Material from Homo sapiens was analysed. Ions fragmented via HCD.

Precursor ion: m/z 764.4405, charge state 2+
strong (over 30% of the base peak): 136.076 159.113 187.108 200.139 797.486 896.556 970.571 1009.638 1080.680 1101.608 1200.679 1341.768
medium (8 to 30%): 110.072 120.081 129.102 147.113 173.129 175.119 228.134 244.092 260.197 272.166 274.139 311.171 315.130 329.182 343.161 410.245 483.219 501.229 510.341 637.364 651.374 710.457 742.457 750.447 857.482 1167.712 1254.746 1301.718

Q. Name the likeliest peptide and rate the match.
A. SVSSSALVSSLHLLK (99%)

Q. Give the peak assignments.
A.
110.072 imm(H)
129.102 y_1-H2O
147.113 y_1
159.113 a_2
187.108 b_2
260.197 y_2
274.139 b_3
343.161 b_4-H2O
501.229 b_6-H2O
510.341 y_4
710.457 y_6
797.486 y_7
896.556 y_8
1009.638 y_9
1080.680 y_10
1167.712 y_11
1254.746 y_12
1341.768 y_13

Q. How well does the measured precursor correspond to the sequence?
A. Compared with the calculated m/z (764.4407), the error amounts to -0.2 ppm.

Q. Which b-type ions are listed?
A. b2 and b3.

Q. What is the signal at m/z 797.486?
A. m/z 797.486, ion y_7, the last 7 residues (SSLHLLK), charge 1+.

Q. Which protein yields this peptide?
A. Coatomer subunit gamma-1 (COPG1, Q9Y678), residues 154 to 168.